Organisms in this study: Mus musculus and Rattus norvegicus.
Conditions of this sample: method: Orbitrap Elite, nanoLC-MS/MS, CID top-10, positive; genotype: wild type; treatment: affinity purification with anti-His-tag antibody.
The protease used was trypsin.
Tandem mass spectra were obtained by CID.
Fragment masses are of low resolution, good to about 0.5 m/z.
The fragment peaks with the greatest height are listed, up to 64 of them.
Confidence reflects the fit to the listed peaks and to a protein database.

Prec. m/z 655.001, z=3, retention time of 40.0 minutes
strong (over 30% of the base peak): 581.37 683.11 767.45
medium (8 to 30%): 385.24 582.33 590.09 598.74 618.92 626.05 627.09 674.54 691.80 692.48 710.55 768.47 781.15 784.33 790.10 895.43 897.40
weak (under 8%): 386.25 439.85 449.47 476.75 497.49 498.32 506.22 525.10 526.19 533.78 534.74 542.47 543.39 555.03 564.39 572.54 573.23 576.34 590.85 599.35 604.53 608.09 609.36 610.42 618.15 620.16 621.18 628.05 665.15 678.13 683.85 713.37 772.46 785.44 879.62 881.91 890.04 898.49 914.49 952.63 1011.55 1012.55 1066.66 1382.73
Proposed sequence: SPADRDAALNGQGEPVPLR (confidence 0.99)
Modified residues: none
Theoretical neutral mass: 1961.9919 Da
Explained intensity: 67%
Bond coverage: 9 of 18
Protein match: MKIAA4127 protein (Bltp3a, Q570Z6)
Protein's organism: Mus musculus
Assigned peaks:
y3	385.24
y3 iso1	386.25
y9++	476.75
b10++	506.22
y10++	533.78
y5	581.37
y5 iso1	582.33
b12++	598.74
y12++ or y18+++	626.05
b13++	627.09
b14-H2O++	683.11
b14++	691.80
y6 or y14-NH3++	710.55
b7	713.37
y7	767.45
y7 iso1	768.47
b16-H2O++	781.15
b8	784.33
b8 iso1	785.44
b16++	790.10
y17++	890.04
y8 or b18++	895.43
b9	897.40
b9 iso1	898.49
y9	952.63
b10	1011.55
b10 iso1	1012.55
y10	1066.66
b14	1382.73